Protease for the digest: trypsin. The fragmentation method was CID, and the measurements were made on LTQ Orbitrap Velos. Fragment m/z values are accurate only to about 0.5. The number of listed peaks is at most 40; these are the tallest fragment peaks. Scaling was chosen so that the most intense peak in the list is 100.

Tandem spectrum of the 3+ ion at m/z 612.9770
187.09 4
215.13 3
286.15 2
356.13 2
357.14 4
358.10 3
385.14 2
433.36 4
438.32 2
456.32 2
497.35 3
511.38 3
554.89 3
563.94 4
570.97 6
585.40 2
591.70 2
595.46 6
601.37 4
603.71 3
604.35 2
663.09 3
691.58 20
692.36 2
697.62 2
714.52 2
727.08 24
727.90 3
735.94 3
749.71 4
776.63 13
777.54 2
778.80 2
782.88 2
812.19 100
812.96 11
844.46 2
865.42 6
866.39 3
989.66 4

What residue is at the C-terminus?
Arginine [R].

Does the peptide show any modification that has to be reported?
Yes. Reportable: oxidation on M16.

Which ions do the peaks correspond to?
{"865.42": "y(7)", "433.36": "y(7)^2+", "497.35": "y(8)^2+", "570.97": "y(9)^2+", "663.09": "y(11)^2+", "691.58": "y(12)^2+", "727.08": "y(13)^2+", "776.63": "y(14)^2+", "812.19": "y(15)^2+", "215.13": "b(2)", "286.15": "b(3)", "456.32": "b(5)", "697.62": "b(8)", "844.46": "b(9)", "438.32": "b(5)-H2O", "187.09": "a(2)", "866.39": "y(7) iso1"}

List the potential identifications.
TIAVAGLAFKPDTDDM(ox)R (99%)

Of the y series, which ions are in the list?
y7, y8, y9, y11, y12, y13, y14 and y15.